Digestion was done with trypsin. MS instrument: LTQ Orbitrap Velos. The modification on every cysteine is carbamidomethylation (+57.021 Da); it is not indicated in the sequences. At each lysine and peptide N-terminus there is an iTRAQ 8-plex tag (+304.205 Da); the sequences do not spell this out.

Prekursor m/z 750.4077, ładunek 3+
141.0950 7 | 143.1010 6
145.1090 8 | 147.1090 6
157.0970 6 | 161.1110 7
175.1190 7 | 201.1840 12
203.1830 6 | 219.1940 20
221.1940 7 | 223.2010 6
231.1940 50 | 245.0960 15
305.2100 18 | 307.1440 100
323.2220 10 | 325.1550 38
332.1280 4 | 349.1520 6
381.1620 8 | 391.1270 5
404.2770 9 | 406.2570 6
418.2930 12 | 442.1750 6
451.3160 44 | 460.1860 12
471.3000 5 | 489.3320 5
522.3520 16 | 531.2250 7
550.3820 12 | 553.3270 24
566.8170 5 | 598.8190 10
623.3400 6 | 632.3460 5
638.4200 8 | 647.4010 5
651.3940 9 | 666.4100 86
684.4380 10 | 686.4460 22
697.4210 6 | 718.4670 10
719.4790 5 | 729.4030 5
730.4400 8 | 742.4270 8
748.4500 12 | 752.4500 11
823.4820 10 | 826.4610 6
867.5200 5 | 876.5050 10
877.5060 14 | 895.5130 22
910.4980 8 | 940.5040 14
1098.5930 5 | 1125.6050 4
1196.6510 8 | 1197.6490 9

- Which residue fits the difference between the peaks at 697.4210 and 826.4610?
  The spacing comes out at 129.0400. That corresponds to glutamate (E), residue mass 129.0426.

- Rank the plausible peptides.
    TFIPM(+15.99)SQAINEM(+15.99)VK [99%]

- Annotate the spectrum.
  451.3160 [y1 +K], 550.3820 [y2 +V], 697.4210 [y3 +M(+15.99)], 826.4610 [y4 +E], 940.5040 [y5 +N], 406.2570 [b1 +T], 553.3270 [b2 +F], 666.4100 [b3 +I], 910.4980 [b5 +PM(+15.99)], 876.5050 [y5-CH4SO], 638.4200 [a3], 332.1280 [int PM(+15.99)S], 391.1270 [int NEM(+15.99)], 460.1860 [int PM(+15.99)SQ], 531.2250 [int PM(+15.99)SQA], 305.2100 [cleaved tag]

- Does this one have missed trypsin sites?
  None.

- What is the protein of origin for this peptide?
  Phosphoribosyltransferase domain-containing protein (PTTT1_LOCUS8408, A0A8J9S089), residues 552 to 565.